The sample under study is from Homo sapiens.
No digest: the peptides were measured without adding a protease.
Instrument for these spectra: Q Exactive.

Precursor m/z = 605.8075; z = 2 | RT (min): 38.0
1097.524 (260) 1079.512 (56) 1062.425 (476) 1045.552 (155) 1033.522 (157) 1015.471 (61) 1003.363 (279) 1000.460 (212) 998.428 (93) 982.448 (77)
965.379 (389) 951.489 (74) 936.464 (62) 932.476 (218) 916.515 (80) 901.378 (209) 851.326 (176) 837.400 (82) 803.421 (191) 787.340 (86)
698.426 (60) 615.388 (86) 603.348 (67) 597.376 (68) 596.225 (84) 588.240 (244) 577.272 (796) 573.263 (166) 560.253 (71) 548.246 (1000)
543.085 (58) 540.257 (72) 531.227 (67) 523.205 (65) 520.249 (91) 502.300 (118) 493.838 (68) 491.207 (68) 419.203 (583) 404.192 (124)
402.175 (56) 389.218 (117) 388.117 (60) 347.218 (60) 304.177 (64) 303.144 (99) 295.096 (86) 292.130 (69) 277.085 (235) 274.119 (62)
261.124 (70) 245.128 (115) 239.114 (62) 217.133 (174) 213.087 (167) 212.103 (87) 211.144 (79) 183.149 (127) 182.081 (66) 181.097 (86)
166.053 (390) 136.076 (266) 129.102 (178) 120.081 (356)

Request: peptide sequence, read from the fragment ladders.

Precursor neutral mass is 1209.600 Da (m/z 605.8075, charge state 2+).

Reading from the C-terminal end, the y series starts at water plus a proton (19.018):
y1 166.053: +147.035 = M(+15.99)
y2 295.096: +129.043 = E
y 596.225: +301.129 = a gap, not read here
y 837.400: +241.175 = a gap that may be K + L/I (this step gives no order)
y 1000.460: +163.060 = Y
y 1097.524: +97.064 = P
Gap between the last y ion and the whole peptide (MH+): 113.08 = L/I

b series, read from the N-terminus, starting from a proton (1.007):
b2 211.144: +210.137 = a gap that may be L/I + P (this step gives no order)
b4 502.300: +291.156 = a gap that may be K + Y (this step gives no order)
b5 615.388: +113.088 = L/I
b 916.515: +301.127 = a gap, not read here
b 1045.552: +129.037 = E
Last b ion to MH+ minus water: 147.05 = M(+15.99)

b 502.300 plus y 837.400 differs from the neutral mass plus two protons by 128.08 = K

Sequence with mass gaps: LPYKL[gap 301.127]EM[+15.9949]. Mass does not tell L from I, so L stands for either.

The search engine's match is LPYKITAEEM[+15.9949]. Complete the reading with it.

301.127 Da is TAE, whose residues add up to 301.127.
Its calculated mass is 1209.595 Da, and the precursor gives 1209.600.

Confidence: confident, 99%
Identified fragments: 166.053 (y1); 295.096 (y2); 596.225 (y5); 837.400 (y7); 419.203 (y7++); 1000.460 (y8); 1097.524 (y9); 211.144 (b2); 502.300 (b4); 615.388 (b5); 916.515 (b8); 1045.552 (b9); 277.085 (y2-H2O); 936.464 (y8-CH4SO); 982.448 (y8-H2O); 1033.522 (y9-CH4SO); 1079.512 (y9-H2O); 540.257 (y9-H2O++); 597.376 (b5-H2O); 698.426 (b6-H2O); 183.149 (a2); 389.218 (int PYK); 603.348 (int PYKIT); 136.076 (imm Y)